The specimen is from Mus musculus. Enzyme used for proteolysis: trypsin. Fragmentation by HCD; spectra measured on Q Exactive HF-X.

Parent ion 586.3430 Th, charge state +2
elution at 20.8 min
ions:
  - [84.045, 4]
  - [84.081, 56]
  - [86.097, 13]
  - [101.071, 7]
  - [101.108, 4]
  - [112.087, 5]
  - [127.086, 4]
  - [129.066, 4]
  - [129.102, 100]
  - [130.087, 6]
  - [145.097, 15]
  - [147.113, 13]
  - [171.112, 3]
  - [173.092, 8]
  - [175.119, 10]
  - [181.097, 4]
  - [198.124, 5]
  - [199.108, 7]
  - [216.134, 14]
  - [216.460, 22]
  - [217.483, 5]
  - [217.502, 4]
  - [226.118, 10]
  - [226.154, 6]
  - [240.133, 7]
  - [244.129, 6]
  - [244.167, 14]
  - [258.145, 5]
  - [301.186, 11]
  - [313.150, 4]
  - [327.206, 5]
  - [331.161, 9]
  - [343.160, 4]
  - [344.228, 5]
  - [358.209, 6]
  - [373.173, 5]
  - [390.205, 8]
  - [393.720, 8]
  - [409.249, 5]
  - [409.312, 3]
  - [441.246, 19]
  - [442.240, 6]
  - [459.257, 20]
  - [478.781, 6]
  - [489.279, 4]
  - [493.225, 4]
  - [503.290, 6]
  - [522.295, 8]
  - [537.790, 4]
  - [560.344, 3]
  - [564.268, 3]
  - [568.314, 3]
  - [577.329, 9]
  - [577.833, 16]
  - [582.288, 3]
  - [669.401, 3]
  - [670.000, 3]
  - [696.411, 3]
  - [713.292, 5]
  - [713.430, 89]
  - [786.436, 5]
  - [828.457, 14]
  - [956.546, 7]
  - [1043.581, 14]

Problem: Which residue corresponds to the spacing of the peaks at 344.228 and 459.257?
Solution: Here the gap is 115.029, a match for aspartate (D) with its residue mass of 115.027.

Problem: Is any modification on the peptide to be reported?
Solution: No, none to report.

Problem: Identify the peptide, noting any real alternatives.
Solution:
1. KSKDPLLSQR [99%]

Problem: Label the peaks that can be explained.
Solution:
ion	m/z
y1	175.119
y3	390.205
y4	503.290
y6	713.430
y7	828.457
y8	956.546
y8^2	478.781
y9	1043.581
y9^2	522.295
b2	216.134
b3	344.228
b4	459.257
b6	669.401
y6-NH3	696.411
b2-H2O	198.124
b2-NH3	199.108
b3-NH3	327.206
b4-H2O	441.246
a1	101.108
p-H2O^2	577.329
p-NH3^2	577.833
internal KD	244.129
internal SKD-H2O	313.150
internal SKD	331.161
Imm-Q-NH3	84.045
Imm-K-NH3	84.081
Imm-L/I	86.097
Imm-Q	101.071
Imm-R-NH3	112.087

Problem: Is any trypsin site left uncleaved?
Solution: Missed cleavage count: 2; located after K1 and K3.

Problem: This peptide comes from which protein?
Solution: Nucleolar protein 12 (Nol12, Q8BG17), residues 153 to 162.